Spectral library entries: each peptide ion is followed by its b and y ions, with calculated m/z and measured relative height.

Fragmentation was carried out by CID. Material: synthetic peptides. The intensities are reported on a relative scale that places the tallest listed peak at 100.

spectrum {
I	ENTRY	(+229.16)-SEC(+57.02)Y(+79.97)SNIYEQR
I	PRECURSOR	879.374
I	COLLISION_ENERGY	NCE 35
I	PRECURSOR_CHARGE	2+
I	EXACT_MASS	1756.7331
m/z (Th)	INTENSITY	Ion
303.178	71.0	y2+
317.202	16.0	b1+
354.687	3.0	y5++
432.220	25.0	y3+
446.245	37.0	b2+
595.283	78.0	y4+
606.275	18.0	b3+
708.367	29.0	y5+
721.276	2.0	y10++
822.410	39.0	y6+
849.305	36.0	b4+
909.442	19.0	y7+
936.337	10.0	b5+
1050.380	54.0	b6+
1152.472	17.0	y8+
1163.464	96.0	b7+
1312.503	41.0	y9+
1326.527	51.0	b8+
1441.545	4.0	y10+
1455.570	100.0	b9+
1583.629	38.0	b10+
}

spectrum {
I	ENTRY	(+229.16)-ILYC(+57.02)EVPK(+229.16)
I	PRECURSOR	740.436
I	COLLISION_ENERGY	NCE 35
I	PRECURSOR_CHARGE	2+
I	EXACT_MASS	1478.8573
m/z (Th)	INTENSITY	Ion
343.254	26.0	b1+
376.276	12.0	y1+
456.338	31.0	b2+
473.328	100.0	y2+
572.397	18.0	y3+
619.402	23.0	b3+
701.440	10.0	y4+
779.432	12.0	b4+
861.470	28.0	y5+
908.475	57.0	b5+
1007.543	68.0	b6+
1024.533	36.0	y6+
1104.596	1.0	b7+
1137.618	38.0	y7+
}

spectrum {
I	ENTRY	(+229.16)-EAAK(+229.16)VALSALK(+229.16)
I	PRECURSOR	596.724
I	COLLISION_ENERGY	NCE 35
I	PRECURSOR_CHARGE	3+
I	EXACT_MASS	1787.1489
m/z (Th)	INTENSITY	Ion
188.642	1.0	y1++
359.213	16.0	b1+
376.276	33.0	y1+
416.279	7.0	y6++
429.776	43.0	b4++
430.250	21.0	b2+
465.813	26.0	y7++
479.310	55.0	b5++
489.360	36.0	y2+
501.287	23.0	b3+
514.829	100.0	b6++
560.397	28.0	y3+
571.371	97.0	b7++
614.887	50.0	b8++
644.442	12.0	y8++
647.429	67.0	y4+
650.405	50.0	b9++
679.960	17.0	y9++
706.948	33.0	b10++
715.479	56.0	y10++
760.513	38.0	y5+
831.550	33.0	y6+
858.545	3.0	b4+
930.619	13.0	y7+
957.613	3.0	b5+
1028.651	3.0	b6+
1141.734	3.0	b7+
1299.804	1.0	b9+
1412.888	1.0	b10+
}

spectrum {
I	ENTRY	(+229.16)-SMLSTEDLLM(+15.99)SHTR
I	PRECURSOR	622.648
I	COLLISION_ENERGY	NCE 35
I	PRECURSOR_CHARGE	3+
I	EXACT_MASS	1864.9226
m/z (Th)	INTENSITY	Ion
276.167	12.9	y2+
324.150	9.7	y5++
380.692	12.9	y6++
413.226	19.4	y3+
437.234	35.5	y7++
448.243	12.9	b2+
494.748	19.4	y8++
500.258	64.5	y4+
559.269	9.7	y9++
561.327	41.9	b3+
609.793	6.5	y10++
647.293	83.9	y5+
648.359	58.1	b4+
653.309	6.5	y11++
749.406	32.3	b5+
760.377	64.5	y6+
795.889	12.9	b12++
846.413	35.5	b13++
873.461	9.7	y7+
878.449	16.1	b6+
988.488	16.1	y8+
993.476	100.0	b7+
1106.560	35.5	b8+
1219.644	6.5	b9+
}

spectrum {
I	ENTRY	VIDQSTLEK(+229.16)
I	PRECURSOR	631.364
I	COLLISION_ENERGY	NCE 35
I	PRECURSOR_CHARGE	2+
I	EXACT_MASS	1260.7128
m/z (Th)	INTENSITY	Ion
213.160	6.2	b2+
328.187	10.8	b3+
376.276	100.0	y1+
403.745	10.8	y5++
456.245	15.4	b4+
467.774	7.7	y6++
505.318	98.4	y2+
525.287	27.7	y7++
543.277	18.5	b5+
581.829	10.8	y8++
618.402	46.1	y3+
644.325	9.2	b6+
719.450	35.4	y4+
757.409	40.0	b7+
806.482	38.5	y5+
886.452	41.5	b8+
934.541	7.7	y6+
1049.568	12.3	y7+
}